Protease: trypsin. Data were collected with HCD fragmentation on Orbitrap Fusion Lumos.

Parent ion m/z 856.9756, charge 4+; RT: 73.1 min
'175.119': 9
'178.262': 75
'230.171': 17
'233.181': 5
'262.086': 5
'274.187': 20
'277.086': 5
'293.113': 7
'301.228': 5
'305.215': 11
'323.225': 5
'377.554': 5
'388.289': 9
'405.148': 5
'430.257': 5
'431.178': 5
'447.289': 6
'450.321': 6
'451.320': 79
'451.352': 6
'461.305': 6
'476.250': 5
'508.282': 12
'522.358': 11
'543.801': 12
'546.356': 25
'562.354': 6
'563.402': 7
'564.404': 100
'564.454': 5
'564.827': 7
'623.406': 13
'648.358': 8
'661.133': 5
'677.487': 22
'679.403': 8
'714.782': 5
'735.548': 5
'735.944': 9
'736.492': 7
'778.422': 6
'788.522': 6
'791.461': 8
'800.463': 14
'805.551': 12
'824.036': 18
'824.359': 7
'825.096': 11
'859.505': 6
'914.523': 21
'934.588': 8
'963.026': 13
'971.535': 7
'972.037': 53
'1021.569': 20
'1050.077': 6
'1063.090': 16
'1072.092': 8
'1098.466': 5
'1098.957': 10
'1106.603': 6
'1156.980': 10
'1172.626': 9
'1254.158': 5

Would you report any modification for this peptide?
Yes, report a TMTpro tag on K2, a TMTpro tag on K6, oxidation on M16 and a TMTpro tag on K21.

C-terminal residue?
Residue: lysine (K).

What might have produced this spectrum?
EK(tmtpro)SEFK(tmtpro)LELDDVTSNM(ox)EQIIK(tmtpro) (almost certain)

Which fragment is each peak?
262.086 (int NM(ox)); 277.086 (int M(ox)E); 305.215 (tag ion); 431.178 (int DDVT); 451.320 (y_1); 562.354 (b_2); 564.404 (y_2); 648.358 (b_11³⁺); 677.487 (y_3); 679.403 (b_6²⁺); 735.944 (b_7²⁺); 778.422 (b_4); 788.522 (y_4-NH3); 791.461 (b_8-H2O²⁺); 800.463 (b_8²⁺); 805.551 (y_4); 914.523 (b_10²⁺); 934.588 (y_5); 963.026 (b_11-H2O²⁺); 972.037 (b_11²⁺); 1021.569 (b_12²⁺); 1063.090 (b_13-H2O²⁺); 1072.092 (b_13²⁺); 1106.603 (b_14-H2O²⁺); 1172.626 (b_15²⁺)

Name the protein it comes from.
Myosin-6 (Myh6, Q02566), residues 1222 to 1242 (not unique: other genes encoding it, 1).